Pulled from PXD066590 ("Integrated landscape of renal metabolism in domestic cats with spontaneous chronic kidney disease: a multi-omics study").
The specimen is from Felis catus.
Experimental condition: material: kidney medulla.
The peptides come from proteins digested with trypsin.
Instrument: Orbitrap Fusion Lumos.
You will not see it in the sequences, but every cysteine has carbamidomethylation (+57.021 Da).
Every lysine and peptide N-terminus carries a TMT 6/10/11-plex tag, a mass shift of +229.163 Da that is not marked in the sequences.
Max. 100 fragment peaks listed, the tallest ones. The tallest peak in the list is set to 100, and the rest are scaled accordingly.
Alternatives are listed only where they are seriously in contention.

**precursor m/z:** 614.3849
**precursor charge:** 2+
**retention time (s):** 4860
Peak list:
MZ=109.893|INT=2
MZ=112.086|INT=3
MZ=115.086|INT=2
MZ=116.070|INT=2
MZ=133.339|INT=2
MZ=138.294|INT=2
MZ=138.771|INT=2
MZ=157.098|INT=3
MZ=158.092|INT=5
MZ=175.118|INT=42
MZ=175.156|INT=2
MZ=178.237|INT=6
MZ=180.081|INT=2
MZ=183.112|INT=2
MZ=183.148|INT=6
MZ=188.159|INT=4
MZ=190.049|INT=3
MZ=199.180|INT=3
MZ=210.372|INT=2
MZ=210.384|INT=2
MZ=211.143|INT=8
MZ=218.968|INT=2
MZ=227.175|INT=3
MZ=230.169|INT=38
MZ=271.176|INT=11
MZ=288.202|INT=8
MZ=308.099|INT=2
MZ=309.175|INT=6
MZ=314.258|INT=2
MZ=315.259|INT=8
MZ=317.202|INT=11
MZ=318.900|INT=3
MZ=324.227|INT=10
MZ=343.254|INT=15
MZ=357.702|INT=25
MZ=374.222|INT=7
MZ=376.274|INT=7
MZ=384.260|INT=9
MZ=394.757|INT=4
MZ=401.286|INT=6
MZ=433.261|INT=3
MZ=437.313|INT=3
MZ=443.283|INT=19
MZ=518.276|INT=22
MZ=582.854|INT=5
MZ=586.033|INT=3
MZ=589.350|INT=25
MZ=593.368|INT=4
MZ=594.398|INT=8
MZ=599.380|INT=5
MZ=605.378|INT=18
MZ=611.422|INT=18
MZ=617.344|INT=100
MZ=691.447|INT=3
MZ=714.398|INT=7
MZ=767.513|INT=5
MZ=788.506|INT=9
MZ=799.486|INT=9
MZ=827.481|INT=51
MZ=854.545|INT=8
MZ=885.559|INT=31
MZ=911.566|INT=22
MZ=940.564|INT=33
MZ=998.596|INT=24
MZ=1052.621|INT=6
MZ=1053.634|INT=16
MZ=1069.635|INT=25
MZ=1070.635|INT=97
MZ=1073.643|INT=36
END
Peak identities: 175.118 [y1], 288.202 [y2], 401.286 [y3], 611.422 [y5], 767.513 [y7], 384.260 [y7^2], 854.545 [y8], 911.566 [y9], 317.202 [b1], 374.222 [b2], 518.276 [b4], 617.344 [b5], 714.398 [b6], 827.481 [b7], 940.564 [b8], 158.092 [y1-NH3], 271.176 [y2-NH3], 594.398 [y5-NH3], 433.261 [a3], 589.350 [a5], 799.486 [a7], 605.378 [prec-H2O^2], 157.098 [int(GV)], 183.148 [int(PI-CO)], 199.180 [int(IL-CO)], 211.143 [int(PI)], 227.175 [int(IL)], 324.227 [int(PIL)], 437.313 [int(PILL)], 112.086 [immonium R-NH3], 230.169 [tag ion]
ID: SGSGVPILLR, near certain, 99%
Precursor mass error: +0.2 ppm; Source protein: Metallo-beta-lactamase domain-containing protein (ETHE1, A0ABI7Z1N7); Residues: 17-26; Protein's organism: Felis catus; Order not fixed by the main ion series: none